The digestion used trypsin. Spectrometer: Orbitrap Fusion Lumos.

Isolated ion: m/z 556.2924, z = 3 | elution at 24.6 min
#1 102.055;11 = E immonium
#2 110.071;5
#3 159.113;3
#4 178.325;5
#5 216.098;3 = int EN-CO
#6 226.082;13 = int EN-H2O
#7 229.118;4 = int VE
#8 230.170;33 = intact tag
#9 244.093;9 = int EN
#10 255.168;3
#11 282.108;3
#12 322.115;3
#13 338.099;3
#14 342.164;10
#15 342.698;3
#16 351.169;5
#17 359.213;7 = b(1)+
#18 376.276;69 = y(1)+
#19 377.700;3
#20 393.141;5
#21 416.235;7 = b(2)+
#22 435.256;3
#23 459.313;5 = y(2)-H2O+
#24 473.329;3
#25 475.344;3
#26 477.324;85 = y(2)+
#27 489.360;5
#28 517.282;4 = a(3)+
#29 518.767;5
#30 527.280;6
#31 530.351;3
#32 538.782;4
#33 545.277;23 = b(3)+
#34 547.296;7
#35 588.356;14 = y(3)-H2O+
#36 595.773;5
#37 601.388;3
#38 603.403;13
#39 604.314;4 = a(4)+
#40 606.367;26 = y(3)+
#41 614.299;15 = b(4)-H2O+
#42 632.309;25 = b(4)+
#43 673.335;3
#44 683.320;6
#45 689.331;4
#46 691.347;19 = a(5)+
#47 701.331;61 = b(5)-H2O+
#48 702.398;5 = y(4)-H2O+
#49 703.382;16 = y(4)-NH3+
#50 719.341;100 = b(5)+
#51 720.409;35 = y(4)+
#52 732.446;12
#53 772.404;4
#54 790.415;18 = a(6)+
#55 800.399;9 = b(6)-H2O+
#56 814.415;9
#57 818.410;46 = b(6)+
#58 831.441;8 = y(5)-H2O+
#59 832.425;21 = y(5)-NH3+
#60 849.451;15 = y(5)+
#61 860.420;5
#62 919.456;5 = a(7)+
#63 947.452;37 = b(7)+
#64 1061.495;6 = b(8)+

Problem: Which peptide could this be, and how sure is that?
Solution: [TMT6plex]-EGESSVENETK[TMT6plex] [confident]